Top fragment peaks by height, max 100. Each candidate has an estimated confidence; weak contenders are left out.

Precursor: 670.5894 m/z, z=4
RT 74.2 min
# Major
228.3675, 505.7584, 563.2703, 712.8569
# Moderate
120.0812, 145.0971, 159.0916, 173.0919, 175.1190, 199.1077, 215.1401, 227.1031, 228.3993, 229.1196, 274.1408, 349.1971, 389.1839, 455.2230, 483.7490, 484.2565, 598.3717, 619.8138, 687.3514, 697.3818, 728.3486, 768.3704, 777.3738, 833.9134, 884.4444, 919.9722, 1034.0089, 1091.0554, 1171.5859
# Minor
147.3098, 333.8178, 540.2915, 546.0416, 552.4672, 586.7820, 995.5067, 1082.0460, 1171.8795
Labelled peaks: 175.12 y1+ +R | 484.26 y4+ +HTA | 697.38 y6+ +GR | 349.20 y6++ | 505.76 y9++ +TPD | 563.27 y10++ +D | 619.81 y11++ +I | 712.86 y12++ +W | 777.37 y13++ +E | 833.91 y14++ +L | 884.44 y15++ +T | 919.97 y16++ +A | 1034.01 y18++ +DL | 173.09 b2+ +TA | 274.14 b3+ +T | 728.35 b7+ | 768.37 y13-H2O++ | 1082.05 y19-NH3++ | 995.51 b10-H2O+ | 145.10 a2+ | 199.11 TP internal | 215.14 TL internal | 227.10 PE internal | 229.12 ID internal | 159.09 immonium W
Best candidate: TATPEIDLATLEWIDTPDGRHTAR (confidence 99%)
Monoisotopic mass: 2678.3300 Da; Explained intensity: 73%; Neutral mass: 2678.328 Da

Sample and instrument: Experimental condition: material: differentiated dopaminergic neurons. The digestion used trypsin. Which instrument and fragmentation? Orbitrap Exploris 480 and HCD.